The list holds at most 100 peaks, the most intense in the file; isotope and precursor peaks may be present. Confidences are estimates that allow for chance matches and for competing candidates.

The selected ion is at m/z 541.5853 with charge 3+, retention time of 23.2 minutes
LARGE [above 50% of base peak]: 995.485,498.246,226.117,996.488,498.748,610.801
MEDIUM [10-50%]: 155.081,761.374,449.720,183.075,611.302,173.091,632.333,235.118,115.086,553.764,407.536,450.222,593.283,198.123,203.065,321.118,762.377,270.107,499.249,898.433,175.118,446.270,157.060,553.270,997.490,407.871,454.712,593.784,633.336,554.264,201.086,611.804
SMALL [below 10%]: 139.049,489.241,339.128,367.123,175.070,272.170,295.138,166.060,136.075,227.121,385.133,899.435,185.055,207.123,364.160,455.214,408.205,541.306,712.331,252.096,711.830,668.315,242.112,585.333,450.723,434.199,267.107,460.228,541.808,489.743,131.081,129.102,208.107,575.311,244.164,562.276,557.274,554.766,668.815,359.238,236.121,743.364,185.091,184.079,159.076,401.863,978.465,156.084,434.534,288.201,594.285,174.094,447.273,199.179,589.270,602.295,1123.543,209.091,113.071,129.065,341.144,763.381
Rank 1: EASDPQPHEGESALR (prob. 99%)
PTMs: none
Elemental formula: C66H103N21O27
Calculated monoisotopic mass: 1621.7332 Da
Error: +0.5 ppm
Matched intensity: 77%
Backbone bonds with an ion: 13 of 14
Protein: F-actin-capping protein subunit alpha (capza1a, A0A671TFN8)
Location: 115-129
Protein's organism: Sparus aurata
Neutral mass: 1621.734 Da
Matched peaks: 131.081 (internal AS-28), 159.076 (internal AS), 173.091 (a2), 174.094 (a2 M+1), 175.070 (internal SD-28), 175.118 (y1), 183.075 (b2-18), 184.079 (b2-18 M+1), 185.055 (internal SD-18), 198.123 (internal PQ-28), 201.086 (b2), 203.065 (internal SD), 207.123 (internal PH-28), 226.117 (internal PQ), 227.121 (internal PQ M+1), 235.118 (internal PH), 236.121 (internal PH M+1), 267.107 (internal HE), 270.107 (b3-18), 288.201 (y2), 341.144 (internal DPQ), 359.238 (y3), 364.160 (internal PHE), 385.133 (b4-18), 446.270 (y4), 447.273 (y4 M+1), 449.720 (y8^2+), 450.222 (y8^2+ M+1), 450.723 (y8^2+ M+2), 460.228 (internal PQPH), 489.241 (y9-18^2+), 489.743 (y9-18^2+ M+1), 498.246 (y9^2+), 498.748 (y9^2+ M+1), 499.249 (y9^2+ M+2), 553.270 (y10-18^2+), 553.764 (y10-17^2+), 554.264 (y10-17^2+ M+1), 554.766 (y10-17^2+ M+2), 562.276 (y10^2+), 575.311 (y5), 589.270 (internal PQPHE), 610.801 (y11^2+), 611.302 (y11^2+ M+1), 611.804 (y11^2+ M+2), 632.333 (y6), 633.336 (y6 M+1), 668.315 (y12^2+), 668.815 (y12^2+ M+1), 711.830 (y13^2+), 712.331 (y13^2+ M+1), 743.364 (y7-18), 761.374 (y7), 762.377 (y7 M+1), 763.381 (y7 M+2), 898.433 (y8), 899.435 (y8 M+1), 978.465 (y9-17), 995.485 (y9), 996.488 (y9 M+1), 997.490 (y9 M+2), 1123.543 (y10)

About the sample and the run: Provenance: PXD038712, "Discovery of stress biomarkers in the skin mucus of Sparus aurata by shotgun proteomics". The sample is from Sparus aurata. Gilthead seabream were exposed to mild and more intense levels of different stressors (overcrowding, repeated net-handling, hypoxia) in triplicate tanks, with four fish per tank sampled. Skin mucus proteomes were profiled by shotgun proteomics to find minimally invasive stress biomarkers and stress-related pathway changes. Experimental condition: material: skin mucus; treatment: hypoxia. Cleaved with trypsin. What were the spectra measured on? Q Exactive.